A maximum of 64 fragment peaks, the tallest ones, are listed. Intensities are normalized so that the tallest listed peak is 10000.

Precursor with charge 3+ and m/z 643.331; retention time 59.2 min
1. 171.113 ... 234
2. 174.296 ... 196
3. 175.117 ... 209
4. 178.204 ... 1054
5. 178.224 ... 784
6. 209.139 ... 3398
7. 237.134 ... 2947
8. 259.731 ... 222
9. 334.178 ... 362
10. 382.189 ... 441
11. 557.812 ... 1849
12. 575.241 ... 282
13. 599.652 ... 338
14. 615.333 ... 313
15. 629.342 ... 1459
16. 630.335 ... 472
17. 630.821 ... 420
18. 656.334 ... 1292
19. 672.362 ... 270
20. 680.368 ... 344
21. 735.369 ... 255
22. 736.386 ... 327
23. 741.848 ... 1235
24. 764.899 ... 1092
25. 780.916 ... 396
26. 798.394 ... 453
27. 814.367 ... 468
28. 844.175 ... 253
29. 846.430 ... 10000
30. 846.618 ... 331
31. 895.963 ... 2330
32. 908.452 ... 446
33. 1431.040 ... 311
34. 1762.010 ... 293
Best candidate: HVYGELDVQIQRRPSM
Confidence in the match: 0.90
Runners-up: none found
PTMs: none | Elemental formula: C83H134N26O25S | Calculated mass: 1926.9734 Da | Cleavages seen: 5 of 15 | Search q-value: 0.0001 | Neutral mass: 1926.971 Da
Peak annotations:
a2	209.139
b2	237.134
b3-H2O	382.189
y9 2+	557.812
y12 2+	736.386
y13 2+	764.899
b7	814.367
y14 2+	846.430
y15 2+	895.963

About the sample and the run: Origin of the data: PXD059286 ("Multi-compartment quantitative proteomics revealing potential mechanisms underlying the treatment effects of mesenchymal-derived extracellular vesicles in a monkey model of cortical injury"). Sample: Macaca mulatta. Enzyme: trypsin. The fragmentation method was HCD, and the measurements were made on Orbitrap Fusion Lumos.